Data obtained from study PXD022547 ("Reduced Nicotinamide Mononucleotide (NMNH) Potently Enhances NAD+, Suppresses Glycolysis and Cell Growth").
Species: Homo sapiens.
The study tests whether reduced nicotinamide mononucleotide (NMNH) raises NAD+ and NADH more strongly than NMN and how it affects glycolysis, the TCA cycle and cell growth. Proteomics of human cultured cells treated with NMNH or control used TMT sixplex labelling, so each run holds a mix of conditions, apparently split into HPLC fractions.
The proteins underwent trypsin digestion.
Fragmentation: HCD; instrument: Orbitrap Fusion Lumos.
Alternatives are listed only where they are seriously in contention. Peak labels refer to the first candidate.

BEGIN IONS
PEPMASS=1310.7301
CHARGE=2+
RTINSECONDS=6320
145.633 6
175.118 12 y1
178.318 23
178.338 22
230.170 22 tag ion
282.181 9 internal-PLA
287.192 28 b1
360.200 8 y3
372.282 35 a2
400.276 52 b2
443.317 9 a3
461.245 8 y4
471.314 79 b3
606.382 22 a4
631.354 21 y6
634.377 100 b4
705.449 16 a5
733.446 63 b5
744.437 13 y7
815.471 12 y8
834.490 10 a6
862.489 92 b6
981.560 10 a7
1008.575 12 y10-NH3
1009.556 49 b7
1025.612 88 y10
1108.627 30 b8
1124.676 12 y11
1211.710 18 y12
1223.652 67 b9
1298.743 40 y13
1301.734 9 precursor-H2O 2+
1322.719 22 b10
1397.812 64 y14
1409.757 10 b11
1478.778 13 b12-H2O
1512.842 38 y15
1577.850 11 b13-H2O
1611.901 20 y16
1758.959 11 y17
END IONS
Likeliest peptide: [TMT6plex]-GIAYVEFVDVSSVPLAIGLTGQR
Confidence: firm
Close rivals: none
Theoretical neutral mass: 2619.4475 Da; Intensity explained: 96%; Cleavages seen: 19 of 22; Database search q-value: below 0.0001; From protein: RNA-binding protein 39 (RBM39, Q14498); Residues: 195-217; Taxon: Homo sapiens